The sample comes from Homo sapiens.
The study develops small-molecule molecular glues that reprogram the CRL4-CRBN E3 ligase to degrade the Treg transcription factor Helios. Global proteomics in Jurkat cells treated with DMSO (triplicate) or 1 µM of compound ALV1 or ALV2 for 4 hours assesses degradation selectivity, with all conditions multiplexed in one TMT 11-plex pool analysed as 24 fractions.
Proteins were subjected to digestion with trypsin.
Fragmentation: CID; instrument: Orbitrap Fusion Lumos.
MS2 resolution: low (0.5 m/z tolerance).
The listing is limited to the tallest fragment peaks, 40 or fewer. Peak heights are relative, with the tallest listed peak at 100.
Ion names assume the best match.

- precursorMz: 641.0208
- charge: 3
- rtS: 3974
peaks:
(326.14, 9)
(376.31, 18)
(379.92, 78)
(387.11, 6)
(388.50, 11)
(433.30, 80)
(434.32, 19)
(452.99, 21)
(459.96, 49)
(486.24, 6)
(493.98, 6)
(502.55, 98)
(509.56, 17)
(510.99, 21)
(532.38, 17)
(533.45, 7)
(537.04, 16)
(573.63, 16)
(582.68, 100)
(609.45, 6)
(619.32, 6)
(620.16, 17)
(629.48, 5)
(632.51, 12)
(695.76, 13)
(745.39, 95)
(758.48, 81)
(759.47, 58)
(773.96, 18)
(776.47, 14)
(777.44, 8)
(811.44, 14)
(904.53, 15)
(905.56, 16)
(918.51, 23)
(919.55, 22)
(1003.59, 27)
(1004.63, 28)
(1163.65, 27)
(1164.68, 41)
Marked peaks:
376.31 y1
433.30 y2
532.38 y3
758.48 y5
379.92 y5²⁺
918.51 y6
459.96 y6²⁺
509.56 y7²⁺
776.47 b6
904.53 b7
452.99 b7²⁺
1003.59 b8
502.55 b8²⁺
1163.65 b9
582.68 b9²⁺
695.76 b11²⁺
573.63 y8²⁺ or b9-H2O²⁺
434.32 y2 M+1
533.45 y3 M+1
777.44 b6 M+1
Hits: {"(+229.16)-SVSSSVQVC(+57.02)PEVGK(+229.16)": "99%"}
PTMs: a TMT 6/10/11-plex tag on the N-terminus, carbamidomethylation on C9 and a TMT 6/10/11-plex tag on K14; Bonds covered: 7 of 13; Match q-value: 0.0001; Source protein: Putative RNA polymerase II subunit B1 CTD phosphatase RPAP2 (RPAP2, Q8IXW5)